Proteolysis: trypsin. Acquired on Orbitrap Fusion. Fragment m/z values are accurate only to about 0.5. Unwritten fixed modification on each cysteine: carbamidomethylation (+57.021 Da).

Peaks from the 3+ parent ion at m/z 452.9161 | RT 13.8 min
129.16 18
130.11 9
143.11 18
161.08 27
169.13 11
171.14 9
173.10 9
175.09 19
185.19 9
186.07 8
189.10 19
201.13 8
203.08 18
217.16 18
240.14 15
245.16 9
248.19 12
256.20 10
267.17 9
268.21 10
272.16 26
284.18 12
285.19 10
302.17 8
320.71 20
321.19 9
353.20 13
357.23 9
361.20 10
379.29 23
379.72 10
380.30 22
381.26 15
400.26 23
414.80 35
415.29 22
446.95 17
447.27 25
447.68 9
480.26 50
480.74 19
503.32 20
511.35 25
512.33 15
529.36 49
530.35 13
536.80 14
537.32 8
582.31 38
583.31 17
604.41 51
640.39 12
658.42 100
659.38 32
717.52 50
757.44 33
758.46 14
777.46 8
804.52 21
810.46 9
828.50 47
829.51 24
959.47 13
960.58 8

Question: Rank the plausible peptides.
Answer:
- QGVIMAVEEKPR 99%

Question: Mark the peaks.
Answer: b2-NH3 (169.13), y1 (175.09), y3(2+) (201.13), b3-H2O (267.17), b3-NH3 (268.21), y2 (272.16), y6(2+) (379.29), y3 (400.26), y7(2+) or b8(2+) (414.80), precursor-H2O(3+) (447.27), y8(2+) (480.26), b5-H2O or y4-H2O (511.35), y4 or b5 (529.36), y9(2+) (536.80), b6-H2O (582.31), b6-H2O M+1 (583.31), y5-H2O (640.39), y5 (658.42), y5 M+1 (659.38), y6 (757.44), y6 M+1 (758.46), b8-H2O or y7-H2O (810.46), y7 or b8 (828.50), y8 (959.47), y8 M+1 (960.58)